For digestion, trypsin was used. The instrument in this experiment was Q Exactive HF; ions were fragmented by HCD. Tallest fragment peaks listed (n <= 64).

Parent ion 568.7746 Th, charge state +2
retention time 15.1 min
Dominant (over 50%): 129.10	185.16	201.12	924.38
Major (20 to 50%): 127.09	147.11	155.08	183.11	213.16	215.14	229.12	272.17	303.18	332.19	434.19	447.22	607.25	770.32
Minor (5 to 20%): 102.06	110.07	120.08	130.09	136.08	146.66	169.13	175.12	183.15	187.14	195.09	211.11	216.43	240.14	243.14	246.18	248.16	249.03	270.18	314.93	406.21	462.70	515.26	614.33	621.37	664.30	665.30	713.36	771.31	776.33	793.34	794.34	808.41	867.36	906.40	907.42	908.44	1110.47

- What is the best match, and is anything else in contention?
  * LVGPYC[+57.0215]DGQK [99%]

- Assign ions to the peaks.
  185.16	a2
924.38	y8
129.10	y1-H2O
607.25	y5
213.16	b2
127.09	int GP-CO
155.08	int GP
447.22	y4
434.19	y7++
147.11	y1
332.19	y3
770.32	y6
462.70	y8++
136.08	Imm-Y
130.09	y1-NH3
867.36	y7
270.18	b3

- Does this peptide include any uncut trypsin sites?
  None were missed.

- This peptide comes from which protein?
  Glycoside hydrolase family 19 catalytic domain-containing protein (H312_03195, A0A059EWX7), residues 195 to 204.